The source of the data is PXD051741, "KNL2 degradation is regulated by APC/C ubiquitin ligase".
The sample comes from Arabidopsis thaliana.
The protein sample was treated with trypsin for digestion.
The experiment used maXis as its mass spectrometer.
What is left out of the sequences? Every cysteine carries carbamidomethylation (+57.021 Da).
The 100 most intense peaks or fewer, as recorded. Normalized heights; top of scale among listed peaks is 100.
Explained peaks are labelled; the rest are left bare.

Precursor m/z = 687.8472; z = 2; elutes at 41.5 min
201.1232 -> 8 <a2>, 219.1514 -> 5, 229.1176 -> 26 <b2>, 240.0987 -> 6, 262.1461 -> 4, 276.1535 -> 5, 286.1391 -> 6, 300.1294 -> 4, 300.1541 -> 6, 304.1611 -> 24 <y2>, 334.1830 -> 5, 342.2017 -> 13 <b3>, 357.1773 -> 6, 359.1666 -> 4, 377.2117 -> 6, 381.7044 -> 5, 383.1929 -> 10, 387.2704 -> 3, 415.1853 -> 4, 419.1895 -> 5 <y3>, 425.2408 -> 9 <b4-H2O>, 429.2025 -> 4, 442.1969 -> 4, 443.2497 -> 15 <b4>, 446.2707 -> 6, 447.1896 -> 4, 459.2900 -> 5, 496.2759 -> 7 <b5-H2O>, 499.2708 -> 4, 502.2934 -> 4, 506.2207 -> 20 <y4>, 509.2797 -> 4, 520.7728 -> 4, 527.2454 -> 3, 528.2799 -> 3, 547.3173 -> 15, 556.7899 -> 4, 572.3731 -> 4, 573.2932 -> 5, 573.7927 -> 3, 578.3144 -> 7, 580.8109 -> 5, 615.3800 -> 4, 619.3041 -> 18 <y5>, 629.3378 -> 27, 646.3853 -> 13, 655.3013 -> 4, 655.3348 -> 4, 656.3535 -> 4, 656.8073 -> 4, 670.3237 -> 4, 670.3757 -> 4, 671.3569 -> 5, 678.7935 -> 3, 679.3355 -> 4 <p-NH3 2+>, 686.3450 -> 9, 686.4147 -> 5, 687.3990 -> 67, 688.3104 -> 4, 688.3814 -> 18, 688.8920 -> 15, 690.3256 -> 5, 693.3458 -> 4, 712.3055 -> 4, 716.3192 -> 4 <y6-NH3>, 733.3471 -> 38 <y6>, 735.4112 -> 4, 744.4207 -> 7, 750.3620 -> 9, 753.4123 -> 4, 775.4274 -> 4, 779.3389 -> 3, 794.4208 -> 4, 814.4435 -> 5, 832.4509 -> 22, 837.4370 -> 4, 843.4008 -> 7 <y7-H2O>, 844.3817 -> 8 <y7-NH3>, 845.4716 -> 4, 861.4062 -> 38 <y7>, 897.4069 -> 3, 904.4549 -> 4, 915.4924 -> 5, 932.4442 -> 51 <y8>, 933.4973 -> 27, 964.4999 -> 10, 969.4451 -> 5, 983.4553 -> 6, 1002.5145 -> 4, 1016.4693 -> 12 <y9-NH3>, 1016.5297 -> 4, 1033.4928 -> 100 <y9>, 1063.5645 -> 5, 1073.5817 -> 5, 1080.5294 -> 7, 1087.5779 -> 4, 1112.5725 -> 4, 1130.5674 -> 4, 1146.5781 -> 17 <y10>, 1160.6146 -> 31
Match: DLITAQNLSDER - 99%
Error: +0.9 ppm | Share of listed intensity explained: 43% | Backbone bonds with an ion: 9 of 11